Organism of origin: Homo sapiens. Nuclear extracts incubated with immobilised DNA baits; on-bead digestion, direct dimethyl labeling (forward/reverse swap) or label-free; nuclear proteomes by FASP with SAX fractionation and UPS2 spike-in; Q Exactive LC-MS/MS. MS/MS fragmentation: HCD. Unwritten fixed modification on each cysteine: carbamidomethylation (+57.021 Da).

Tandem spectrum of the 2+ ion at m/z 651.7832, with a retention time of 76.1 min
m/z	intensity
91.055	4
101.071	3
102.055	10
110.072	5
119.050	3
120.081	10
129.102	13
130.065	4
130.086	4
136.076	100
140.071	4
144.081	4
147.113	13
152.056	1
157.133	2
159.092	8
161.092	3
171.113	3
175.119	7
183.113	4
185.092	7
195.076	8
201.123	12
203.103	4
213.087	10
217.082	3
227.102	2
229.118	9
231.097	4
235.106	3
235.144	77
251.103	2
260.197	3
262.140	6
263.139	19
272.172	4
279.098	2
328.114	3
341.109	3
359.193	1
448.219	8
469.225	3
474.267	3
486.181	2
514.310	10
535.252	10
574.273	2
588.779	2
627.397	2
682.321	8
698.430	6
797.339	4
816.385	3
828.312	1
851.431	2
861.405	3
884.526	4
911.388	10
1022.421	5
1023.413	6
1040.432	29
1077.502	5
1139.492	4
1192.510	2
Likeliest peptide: YVENDFSWDK
Posterior probability: 90%
Other contenders: none found
Mods: none
Taxon: Homo sapiens
Observed mass: 1301.552 Da
Residues the ladder does not order: none
Fragment matches: y1 (147.113) | y2 (262.140) | y3 (448.219) | y4 (535.252) | y5 (682.321) | y6 (797.339) | y7 (911.388) | y8 (1040.432) | y9 (1139.492) | b2 (263.139) | y1-18 (129.102) | y1-17 (130.086) | y8-18 (1022.421) | b8-18 (1023.413) | a2 (235.144) | internal VE-28 (201.123) | internal VE (229.118) | internal FS (235.106) | imm(E) (102.055) | imm(F) (120.081) | imm(Y) (136.076) | imm(W) (159.092)